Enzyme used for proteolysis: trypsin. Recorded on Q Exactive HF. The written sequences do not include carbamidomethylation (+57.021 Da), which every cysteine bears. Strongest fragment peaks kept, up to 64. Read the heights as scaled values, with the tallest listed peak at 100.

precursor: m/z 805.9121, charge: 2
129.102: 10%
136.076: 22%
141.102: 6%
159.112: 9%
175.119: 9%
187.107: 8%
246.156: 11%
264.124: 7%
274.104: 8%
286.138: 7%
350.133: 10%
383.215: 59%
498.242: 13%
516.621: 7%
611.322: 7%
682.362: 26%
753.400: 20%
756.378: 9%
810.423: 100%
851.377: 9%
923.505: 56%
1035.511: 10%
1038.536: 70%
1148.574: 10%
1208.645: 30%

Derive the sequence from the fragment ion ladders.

The precursor sits at m/z 805.9121 with charge 2+, so the neutral mass is 1609.810 Da.

Starting from water plus a proton (19.018), the y series reads from the C-terminus:
y1 175.119: +156.101 = R
y2 246.156: +71.037 = A
y3 383.215: +137.059 = H
y4 498.242: +115.027 = D
y5 611.322: +113.080 = L/I
y6 682.362: +71.040 = A
y7 753.400: +71.038 = A
y8 810.423: +57.023 = G
y9 923.505: +113.082 = L/I
y10 1038.536: +115.031 = D
y12 1208.645: +170.109 = a gap, perhaps A + V, or G + L/I
From the final y ion to the whole peptide (MH+): 402.17 = a stretch of undetermined residues

Combined: <402.17><170.109>DLGAALDHAR. These steps give only the mass of each gap. Any L could be I.

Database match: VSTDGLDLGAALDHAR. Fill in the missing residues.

VSTD accounts for the 402.17 gap (calc. 402.175).
GL accounts for the 170.109 gap (calc. 170.106).
Total: 1609.806 Da calculated, 1609.810 Da from the precursor.

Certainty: 0.99
Interpreted peaks: 810.42 y8 | 1038.54 y10 | 383.22 y3 | 923.51 y9 | 1208.65 y12 | 682.36 y6 | 753.40 y7 | 498.24 y4 | 246.16 y2 | 175.12 y1 | 756.38 y15^2 | 159.11 a2 | 187.11 b2 | 274.10 int(TDG) | 611.32 y5 | 286.14 int(DGL)